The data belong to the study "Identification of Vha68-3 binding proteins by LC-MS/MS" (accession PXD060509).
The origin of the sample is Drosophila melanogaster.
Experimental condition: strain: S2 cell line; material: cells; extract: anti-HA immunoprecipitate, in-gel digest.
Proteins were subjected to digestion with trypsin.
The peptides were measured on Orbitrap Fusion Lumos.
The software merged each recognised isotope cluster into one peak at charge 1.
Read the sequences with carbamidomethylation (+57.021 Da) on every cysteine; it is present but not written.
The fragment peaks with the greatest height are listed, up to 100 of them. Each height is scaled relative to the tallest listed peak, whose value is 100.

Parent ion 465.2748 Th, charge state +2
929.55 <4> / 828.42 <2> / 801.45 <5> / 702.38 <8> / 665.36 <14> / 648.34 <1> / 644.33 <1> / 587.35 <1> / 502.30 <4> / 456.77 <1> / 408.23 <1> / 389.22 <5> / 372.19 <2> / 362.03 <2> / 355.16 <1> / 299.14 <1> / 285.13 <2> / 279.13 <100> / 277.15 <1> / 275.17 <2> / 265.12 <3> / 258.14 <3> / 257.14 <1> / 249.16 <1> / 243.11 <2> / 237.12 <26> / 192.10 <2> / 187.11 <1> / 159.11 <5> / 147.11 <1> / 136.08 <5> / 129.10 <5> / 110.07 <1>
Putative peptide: KVDEIIGR
Assignment confidence: 90%
Competing matches: none found
PTMs: none
Elemental formula: C40H72N12O13
Theoretical neutral mass: 928.5342 Da
Precursor error: +0.9 ppm
Bond coverage: 3 of 7
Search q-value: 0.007
Protein match: Ergic53, isoform A (ergic53, Q9V3A8)
Position in protein: 339-346
Neutral mass: 928.535 Da
Order taken from the database: E4-R8
Assignments:
ion	m/z
y6	702.38
y7	801.45
y5	587.35
p-NH3++	456.77